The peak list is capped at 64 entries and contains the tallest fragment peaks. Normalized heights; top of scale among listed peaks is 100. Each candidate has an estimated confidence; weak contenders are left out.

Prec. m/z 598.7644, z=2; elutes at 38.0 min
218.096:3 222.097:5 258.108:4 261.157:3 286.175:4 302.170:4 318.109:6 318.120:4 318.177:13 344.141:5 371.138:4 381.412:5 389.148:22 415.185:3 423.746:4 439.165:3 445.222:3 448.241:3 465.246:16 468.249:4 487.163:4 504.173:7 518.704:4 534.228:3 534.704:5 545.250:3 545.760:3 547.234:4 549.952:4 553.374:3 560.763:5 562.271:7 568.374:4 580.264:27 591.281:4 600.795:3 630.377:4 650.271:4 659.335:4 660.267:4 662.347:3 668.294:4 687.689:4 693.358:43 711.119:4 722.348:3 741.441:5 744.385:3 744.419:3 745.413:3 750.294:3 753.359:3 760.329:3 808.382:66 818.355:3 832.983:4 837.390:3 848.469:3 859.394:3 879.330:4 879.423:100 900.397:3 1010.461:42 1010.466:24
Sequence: N(deam)AMADLDFGGGK
Certainty: 0.95
Next best: nothing close
Intensity explained: 63%; Organism: Caulobacter vibrioides; Precursor neutral mass: 1195.514 Da; Residues the ladder does not order: N1-A2, G10-K12
Assigned peaks:
218.096 3 ?
222.097 5 ?
258.108 4 ?
261.157 3 y3
286.175 4 ?
302.170 4 ?
318.109 6 b3
318.120 4 ?
318.177 13 y4
344.141 5 ?
371.138 4 b4-H2O
381.412 5 ?
389.148 22 b4
415.185 3 int. ADLD
423.746 4 ?
439.165 3 ?
445.222 3 ?
448.241 3 ?
465.246 16 y5
468.249 4 ?
487.163 4 ?
504.173 7 b5
518.704 4 ?
534.228 3 ?
534.704 5 ?
545.250 3 ?
545.760 3 ?
547.234 4 ?
549.952 4 ?
553.374 3 ?
560.763 5 ?
562.271 7 y6-H2O
568.374 4 ?
580.264 27 y6
591.281 4 ?
600.795 3 ?
630.377 4 ?
650.271 4 ?
659.335 4 ?
660.267 4 ?
662.347 3 ?
668.294 4 ?
687.689 4 ?
693.358 43 y7
711.119 4 ?
722.348 3 ?
741.441 5 ?
744.385 3 ?
744.419 3 ?
745.413 3 ?
750.294 3 ?
753.359 3 ?
760.329 3 ?
808.382 66 y8
818.355 3 ?
832.983 4 ?
837.390 3 ?
848.469 3 ?
859.394 3 ?
879.330 4 ?
879.423 100 y9
900.397 3 ?
1010.461 42 y10
1010.466 24 ?

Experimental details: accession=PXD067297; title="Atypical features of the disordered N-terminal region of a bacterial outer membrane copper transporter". Species: Caulobacter vibrioides NA1000. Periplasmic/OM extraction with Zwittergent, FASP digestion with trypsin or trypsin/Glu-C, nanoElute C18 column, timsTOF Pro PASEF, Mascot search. Sample conditions: strain: NA1000; medium: PYE. Proteins were cut into peptides with trypsin. Spectra were acquired on timsTOF Pro.